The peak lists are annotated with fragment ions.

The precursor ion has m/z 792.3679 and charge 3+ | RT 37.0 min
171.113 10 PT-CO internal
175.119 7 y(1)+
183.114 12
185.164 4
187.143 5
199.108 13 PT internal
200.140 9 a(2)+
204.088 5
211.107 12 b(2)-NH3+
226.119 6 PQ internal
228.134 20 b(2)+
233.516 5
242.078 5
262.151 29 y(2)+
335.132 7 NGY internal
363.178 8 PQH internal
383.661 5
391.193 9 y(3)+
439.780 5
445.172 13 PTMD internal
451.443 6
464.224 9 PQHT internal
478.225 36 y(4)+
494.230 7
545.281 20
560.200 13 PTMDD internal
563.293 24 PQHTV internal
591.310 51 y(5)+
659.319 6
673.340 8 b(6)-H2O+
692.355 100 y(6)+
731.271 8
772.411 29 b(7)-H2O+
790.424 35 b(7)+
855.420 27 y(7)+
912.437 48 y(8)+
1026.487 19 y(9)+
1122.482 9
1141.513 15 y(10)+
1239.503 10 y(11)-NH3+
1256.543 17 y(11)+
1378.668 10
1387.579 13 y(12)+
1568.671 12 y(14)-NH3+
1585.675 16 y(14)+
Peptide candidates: {"LNPQHTVPTMDDNGYTLSESR": "99%"}
Mods: none
Mass error: -1.7 ppm
Neutral mass: 2374.082 Da

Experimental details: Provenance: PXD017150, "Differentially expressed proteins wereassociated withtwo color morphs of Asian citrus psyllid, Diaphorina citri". Sample origin: Diaphorina citri. The sample was digested using trypsin. The measurements were made on Q Exactive.